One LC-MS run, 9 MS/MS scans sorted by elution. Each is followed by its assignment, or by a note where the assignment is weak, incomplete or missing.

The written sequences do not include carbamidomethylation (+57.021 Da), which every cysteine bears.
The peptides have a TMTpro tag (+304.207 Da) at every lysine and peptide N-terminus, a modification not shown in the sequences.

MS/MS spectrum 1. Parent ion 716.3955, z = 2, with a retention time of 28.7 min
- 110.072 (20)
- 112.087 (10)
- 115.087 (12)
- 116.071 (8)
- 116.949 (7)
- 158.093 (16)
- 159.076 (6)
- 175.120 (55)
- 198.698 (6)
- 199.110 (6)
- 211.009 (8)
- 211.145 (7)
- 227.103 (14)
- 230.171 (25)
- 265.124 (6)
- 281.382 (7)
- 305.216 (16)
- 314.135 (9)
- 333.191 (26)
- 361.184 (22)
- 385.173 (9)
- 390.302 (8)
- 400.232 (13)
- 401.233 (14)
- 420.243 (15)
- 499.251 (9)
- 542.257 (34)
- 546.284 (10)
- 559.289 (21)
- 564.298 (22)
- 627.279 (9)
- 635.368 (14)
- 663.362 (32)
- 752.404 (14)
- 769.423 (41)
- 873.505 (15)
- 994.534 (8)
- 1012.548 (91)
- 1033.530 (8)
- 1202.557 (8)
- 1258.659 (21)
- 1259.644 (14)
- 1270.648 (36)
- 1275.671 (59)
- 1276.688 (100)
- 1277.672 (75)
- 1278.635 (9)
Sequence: DGSVPLPESAR
Probability: 99%
Theoretical neutral mass: 1430.7690 Da
Intensity explained: 49%
Protein: BTB/POZ domain-containing adapter for CUL3-mediated RhoA degradation protein 1 (Kctd13, Q8BGV7)
Protein positions: 102-112
Protein's organism: Mus musculus
Explained peaks:
ion	m/z
R-NH3 immonium	112.087
y1-NH3	158.093
int SA	159.076
y1	175.120
int PE-CO	199.110
int PL	211.145
int PE	227.103
intact tag	305.216
int PES	314.135
y3	333.191
int PESA	385.173
b1	420.243
y5-NH3	542.257
b3-H2O	546.284
y5	559.289
b3	564.298
a4	635.368
b4	663.362
y7-NH3	752.404
y7	769.423
b6	873.505
y10-H2O	994.534
y10	1012.548

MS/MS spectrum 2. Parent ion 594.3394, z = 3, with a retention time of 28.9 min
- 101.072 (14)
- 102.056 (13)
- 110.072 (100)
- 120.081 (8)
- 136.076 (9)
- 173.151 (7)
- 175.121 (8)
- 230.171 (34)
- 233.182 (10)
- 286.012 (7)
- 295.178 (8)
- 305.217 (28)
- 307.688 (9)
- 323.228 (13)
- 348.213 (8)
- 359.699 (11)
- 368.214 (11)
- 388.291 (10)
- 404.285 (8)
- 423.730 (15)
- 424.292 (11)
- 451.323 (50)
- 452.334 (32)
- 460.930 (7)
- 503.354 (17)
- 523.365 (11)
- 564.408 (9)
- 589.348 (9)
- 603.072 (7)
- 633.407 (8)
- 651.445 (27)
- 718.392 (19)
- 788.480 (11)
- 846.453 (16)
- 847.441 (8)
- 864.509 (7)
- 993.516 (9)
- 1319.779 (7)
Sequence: FHEQFHSLK
Probability: 99%
Theoretical neutral mass: 1779.9917 Da
Intensity explained: 58%
Protein: Huntingtin-interacting protein 1-related protein (Hip1r, Q9JKY5)
Protein positions: 253-261
Protein's organism: Mus musculus
Explained peaks:
ion	m/z
Q immonium	101.072
E immonium	102.056
H immonium	110.072
F immonium	120.081
b2 2+	295.178
intact tag	305.217
b3 2+	359.699
b4 2+	423.730
a1	424.292
y1	451.323
y2	564.408
b2	589.348
y3	651.445
b3	718.392
b4	846.453
b5	993.516

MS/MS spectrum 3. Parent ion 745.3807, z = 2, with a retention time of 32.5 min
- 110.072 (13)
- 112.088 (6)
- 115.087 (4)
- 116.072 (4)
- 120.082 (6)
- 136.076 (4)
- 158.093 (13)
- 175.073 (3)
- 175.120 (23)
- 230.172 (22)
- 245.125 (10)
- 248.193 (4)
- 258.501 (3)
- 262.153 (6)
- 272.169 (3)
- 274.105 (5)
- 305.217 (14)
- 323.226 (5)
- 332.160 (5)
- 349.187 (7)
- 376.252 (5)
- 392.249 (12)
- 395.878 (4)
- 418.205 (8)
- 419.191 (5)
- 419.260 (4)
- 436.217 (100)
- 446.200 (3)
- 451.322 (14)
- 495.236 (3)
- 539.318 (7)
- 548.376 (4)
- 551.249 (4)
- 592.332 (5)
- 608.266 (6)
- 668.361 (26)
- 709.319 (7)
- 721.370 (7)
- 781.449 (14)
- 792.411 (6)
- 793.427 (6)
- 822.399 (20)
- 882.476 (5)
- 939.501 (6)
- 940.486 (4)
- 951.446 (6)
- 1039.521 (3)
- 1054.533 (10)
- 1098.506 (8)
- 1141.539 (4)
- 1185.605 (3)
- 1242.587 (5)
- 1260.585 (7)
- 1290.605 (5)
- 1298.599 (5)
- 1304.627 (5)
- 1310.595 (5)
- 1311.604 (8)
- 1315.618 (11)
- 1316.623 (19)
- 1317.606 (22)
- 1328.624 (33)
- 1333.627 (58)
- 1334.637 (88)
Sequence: SFELTGDSSSR
Probability: 99%
Theoretical neutral mass: 1488.7381 Da
Intensity explained: 47%
Protein: Coiled-coil domain-containing protein 92 (Ccdc92, Q8VDN4)
Protein positions: 53-63
Protein's organism: Mus musculus
Explained peaks:
ion	m/z
R-NH3 immonium	112.088
F immonium	120.082
y1-NH3	158.093
int SS	175.073
y1	175.120
y2-NH3	245.125
y2	262.153
int TGD	274.105
intact tag	305.217
y3-NH3	332.160
y3	349.187
b1	392.249
y4-H2O	418.205
y4-NH3	419.191
y4	436.217
b2	539.318
y5	551.249
y6	608.266
b3	668.361
y7	709.319
b4	781.449
y8	822.399
b5	882.476
b6	939.501
y9	951.446
b7	1054.533
y10	1098.506
b10	1315.618

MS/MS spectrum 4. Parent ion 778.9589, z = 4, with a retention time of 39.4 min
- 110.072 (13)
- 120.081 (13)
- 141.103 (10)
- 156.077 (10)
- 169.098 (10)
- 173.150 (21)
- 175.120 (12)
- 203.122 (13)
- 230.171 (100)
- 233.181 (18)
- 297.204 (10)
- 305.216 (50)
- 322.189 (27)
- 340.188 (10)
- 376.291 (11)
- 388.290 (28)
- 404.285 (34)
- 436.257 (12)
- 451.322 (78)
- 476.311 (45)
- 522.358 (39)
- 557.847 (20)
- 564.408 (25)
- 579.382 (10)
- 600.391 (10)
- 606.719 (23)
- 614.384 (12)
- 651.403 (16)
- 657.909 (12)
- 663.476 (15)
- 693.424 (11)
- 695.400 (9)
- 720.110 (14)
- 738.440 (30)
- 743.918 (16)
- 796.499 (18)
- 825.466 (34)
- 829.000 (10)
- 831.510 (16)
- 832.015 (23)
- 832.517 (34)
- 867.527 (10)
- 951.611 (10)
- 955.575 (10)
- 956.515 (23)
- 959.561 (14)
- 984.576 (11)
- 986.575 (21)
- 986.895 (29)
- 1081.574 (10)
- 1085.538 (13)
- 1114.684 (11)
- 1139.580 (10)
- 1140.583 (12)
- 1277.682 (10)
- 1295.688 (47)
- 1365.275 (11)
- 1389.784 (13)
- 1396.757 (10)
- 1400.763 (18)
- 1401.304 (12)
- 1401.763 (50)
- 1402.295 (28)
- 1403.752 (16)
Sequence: VKDYISAKPLEMSSEAK
Probability: 99%
Theoretical neutral mass: 3111.7996 Da
Intensity explained: 41%
Protein: StAR-related lipid transfer protein 7, mitochondrial (Stard7, Q8R1R3)
Protein positions: 335-351
Protein's organism: Mus musculus
Explained peaks:
ion	m/z
intact tag	305.216
int PLE	340.188
a1	376.291
b1	404.285
y1	451.322
b3 2+	476.311
y2	522.358
b4 2+	557.847
b8 3+	606.719
b5 2+	614.384
y3	651.403
b6 2+	657.909
b7 2+	693.424
y4	738.440
y5	825.466
b3	951.611
y6	956.515
y7	1085.538
b4	1114.684
y9-H2O	1277.682
y9	1295.688

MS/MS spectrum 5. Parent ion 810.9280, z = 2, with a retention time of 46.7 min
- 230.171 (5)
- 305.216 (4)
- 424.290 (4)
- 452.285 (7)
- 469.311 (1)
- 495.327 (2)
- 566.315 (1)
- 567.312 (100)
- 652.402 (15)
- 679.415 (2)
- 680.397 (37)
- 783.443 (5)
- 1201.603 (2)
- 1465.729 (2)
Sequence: DNFSPYLFASR
Probability: 60%
Explained peaks:
ion	m/z
intact tag	305.216
y10	1201.603

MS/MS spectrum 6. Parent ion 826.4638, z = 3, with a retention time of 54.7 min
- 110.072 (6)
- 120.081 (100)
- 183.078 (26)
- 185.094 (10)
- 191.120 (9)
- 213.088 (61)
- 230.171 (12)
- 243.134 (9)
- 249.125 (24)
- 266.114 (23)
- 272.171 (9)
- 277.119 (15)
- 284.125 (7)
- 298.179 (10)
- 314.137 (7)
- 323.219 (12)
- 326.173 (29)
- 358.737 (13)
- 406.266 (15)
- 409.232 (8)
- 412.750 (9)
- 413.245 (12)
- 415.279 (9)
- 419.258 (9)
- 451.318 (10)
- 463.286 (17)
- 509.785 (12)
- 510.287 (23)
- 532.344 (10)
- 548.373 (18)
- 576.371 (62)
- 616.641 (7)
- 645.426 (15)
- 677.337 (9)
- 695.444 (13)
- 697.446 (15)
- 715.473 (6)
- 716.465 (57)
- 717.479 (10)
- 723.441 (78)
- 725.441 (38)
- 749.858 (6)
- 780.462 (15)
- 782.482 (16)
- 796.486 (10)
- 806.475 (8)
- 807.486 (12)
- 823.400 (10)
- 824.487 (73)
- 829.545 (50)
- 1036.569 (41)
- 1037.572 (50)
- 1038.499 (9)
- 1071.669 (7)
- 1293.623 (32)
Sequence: NILALIELPSANTVGEEHPR
Probability: 99%
Theoretical neutral mass: 2476.3610 Da
Intensity explained: 19%
Protein: Serine/threonine-protein kinase SMG1 (Smg1, Q8BKX6)
Protein positions: 1562-1581
Protein's organism: Mus musculus
Explained peaks:
ion	m/z
H immonium	110.072
y2	272.171
y3	409.232
b1	419.258
b2	532.344
b3	645.426
b4	716.465
y7	823.400
b5	829.545
y9	1038.499
b7	1071.669
y12	1293.623

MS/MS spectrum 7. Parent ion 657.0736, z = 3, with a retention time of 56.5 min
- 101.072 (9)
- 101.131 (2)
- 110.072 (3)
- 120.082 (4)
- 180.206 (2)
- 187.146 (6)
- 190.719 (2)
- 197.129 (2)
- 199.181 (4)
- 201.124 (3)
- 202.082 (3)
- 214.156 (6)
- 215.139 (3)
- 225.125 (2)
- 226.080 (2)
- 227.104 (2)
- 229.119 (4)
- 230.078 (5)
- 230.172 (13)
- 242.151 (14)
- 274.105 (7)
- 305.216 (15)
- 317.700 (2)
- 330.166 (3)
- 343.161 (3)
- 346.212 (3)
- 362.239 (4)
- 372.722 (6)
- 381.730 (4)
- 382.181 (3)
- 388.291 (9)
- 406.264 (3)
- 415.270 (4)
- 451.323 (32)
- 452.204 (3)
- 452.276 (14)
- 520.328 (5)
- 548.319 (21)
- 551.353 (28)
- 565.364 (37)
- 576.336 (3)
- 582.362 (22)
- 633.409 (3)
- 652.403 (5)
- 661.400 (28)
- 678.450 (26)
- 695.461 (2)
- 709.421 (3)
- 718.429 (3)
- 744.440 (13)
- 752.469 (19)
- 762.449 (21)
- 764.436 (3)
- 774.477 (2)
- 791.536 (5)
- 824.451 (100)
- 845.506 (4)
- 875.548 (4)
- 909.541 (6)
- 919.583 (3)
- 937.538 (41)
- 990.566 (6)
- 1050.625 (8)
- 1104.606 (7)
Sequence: FVTGDIIQIINK
Probability: 99%
Theoretical neutral mass: 1968.1905 Da
Intensity explained: 56%
Protein: 55 kDa erythrocyte membrane protein (Mpp1, P70290)
Protein positions: 186-197
Protein's organism: Mus musculus
Explained peaks:
ion	m/z
Q immonium	101.072
F immonium	120.082
int VT	201.124
int IQ-CO	214.156
int DI	229.119
int IQ	242.151
int TGD	274.105
intact tag	305.216
y1	451.323
b2	551.353
y2	565.364
b3	652.403
y3	678.450
b4	709.421
y4	791.536
b5	824.451
a6	909.541
y5	919.583
b6	937.538
b7	1050.625

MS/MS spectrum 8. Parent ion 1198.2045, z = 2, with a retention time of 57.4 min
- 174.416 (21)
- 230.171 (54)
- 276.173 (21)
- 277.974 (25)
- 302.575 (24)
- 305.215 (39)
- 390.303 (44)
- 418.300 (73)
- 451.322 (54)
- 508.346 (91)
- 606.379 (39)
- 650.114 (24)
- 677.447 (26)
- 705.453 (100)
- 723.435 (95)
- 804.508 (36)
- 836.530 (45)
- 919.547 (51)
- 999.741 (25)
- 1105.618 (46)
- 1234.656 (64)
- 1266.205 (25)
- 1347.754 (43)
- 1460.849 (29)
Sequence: LSTVVDADEIIVLSQGK
Probability: 99%
Theoretical neutral mass: 2394.3867 Da
Intensity explained: 78%
Protein: Iron-sulfur clusters transporter ABCB7, mitochondrial (Abcb7, Q61102)
Protein positions: 667-683
Protein's organism: Mus musculus
Explained peaks:
ion	m/z
intact tag	305.215
a1	390.303
b1	418.300
y1	451.322
y2	508.346
b3	606.379
b4	705.453
y4	723.435
b5	804.508
y5	836.530
b6	919.547
b8	1105.618
b9	1234.656
b10	1347.754
b11	1460.849

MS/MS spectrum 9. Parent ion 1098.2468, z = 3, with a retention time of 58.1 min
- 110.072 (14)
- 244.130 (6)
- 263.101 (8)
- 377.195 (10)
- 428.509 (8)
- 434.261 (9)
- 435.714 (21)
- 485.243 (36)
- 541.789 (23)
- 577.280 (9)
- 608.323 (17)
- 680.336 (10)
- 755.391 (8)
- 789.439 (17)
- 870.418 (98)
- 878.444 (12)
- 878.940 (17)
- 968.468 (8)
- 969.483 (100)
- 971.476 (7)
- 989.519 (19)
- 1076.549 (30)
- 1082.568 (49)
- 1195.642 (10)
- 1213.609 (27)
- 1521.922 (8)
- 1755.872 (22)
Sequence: ESSFDVILSGVVPGSTSLHSAEVLAEMAR
Probability: 99%
Theoretical neutral mass: 3291.6981 Da
Intensity explained: 80%
Protein: Anamorsin (Ciapin1, Q8WTY4)
Protein positions: 57-85
Protein's organism: Mus musculus
Explained peaks:
ion	m/z
H immonium	110.072
int SGV	244.130
int FD	263.101
y3	377.195
b1	434.261
y5	577.280
b3	608.323
b4	755.391
y7	789.439
b5	870.418
y17 2+	878.444
y17 2+ isotope	878.940
b6	969.483
y9	989.519
y10	1076.549
b7	1082.568
b8	1195.642
y11	1213.609
y17	1755.872

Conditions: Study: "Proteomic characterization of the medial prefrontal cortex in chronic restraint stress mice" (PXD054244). The specimen is from Mus musculus. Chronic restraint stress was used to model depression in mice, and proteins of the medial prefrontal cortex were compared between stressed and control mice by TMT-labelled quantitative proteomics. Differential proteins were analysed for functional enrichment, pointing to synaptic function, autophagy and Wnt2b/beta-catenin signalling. Proteolysis was carried out with trypsin. The instrument was Orbitrap Fusion Lumos.